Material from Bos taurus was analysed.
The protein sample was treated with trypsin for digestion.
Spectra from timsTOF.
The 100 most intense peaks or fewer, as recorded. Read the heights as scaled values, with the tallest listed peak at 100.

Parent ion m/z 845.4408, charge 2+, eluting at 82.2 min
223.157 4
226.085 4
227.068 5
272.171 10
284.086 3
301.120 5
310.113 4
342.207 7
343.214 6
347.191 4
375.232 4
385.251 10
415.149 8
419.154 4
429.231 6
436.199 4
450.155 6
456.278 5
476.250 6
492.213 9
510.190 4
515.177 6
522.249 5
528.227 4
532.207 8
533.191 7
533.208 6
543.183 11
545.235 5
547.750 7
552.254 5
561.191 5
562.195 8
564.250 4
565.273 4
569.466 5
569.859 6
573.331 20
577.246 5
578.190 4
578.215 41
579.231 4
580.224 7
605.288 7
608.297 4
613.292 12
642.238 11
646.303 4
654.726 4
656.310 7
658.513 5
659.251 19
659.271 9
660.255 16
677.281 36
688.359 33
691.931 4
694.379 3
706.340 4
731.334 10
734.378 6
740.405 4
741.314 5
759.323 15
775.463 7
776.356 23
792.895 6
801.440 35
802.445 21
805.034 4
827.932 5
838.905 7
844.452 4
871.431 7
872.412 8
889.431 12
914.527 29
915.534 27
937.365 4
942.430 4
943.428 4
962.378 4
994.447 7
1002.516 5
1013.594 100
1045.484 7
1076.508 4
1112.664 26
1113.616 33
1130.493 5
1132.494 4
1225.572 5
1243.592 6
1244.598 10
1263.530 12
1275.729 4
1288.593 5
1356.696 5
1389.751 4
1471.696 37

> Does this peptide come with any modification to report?
Nope.

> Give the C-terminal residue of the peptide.
R = arginine.

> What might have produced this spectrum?
#1 DGQNYVVLLDSTLPR (confidence 99%)

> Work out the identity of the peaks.
y2 (272.171) | b3-17 (284.086) | y3 (385.251) | b4 (415.149) | int. LLDS (429.231) | int. NYVV (476.250) | b5-17 (561.191) | y5 (573.331) | b5 (578.215) | b6-18 (659.271) | b6 (677.281) | y6 (688.359) | b7-17 (759.323) | b7 (776.356) | y7 (801.440) | y7 isotope (802.445) | b8-18 (871.431) | b8-17 (872.412) | b8 (889.431) | y8 (914.527) | y8 isotope (915.534) | b9 (1002.516) | y9 (1013.594) | y10 (1112.664) | y11 (1275.729) | b12-17 (1288.593) | y12 (1389.751)

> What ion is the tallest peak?
m/z 1013.594 is identified as y9, representing the last 9 residues (VLLDSTLPR), charge 1+.

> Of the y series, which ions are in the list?
y2, y3, y5, y6, y7, y8, y9, y10, y11 and y12.

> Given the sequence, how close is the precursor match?
Computed m/z 845.4440, giving -3.7 ppm error.

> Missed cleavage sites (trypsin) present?
There are none.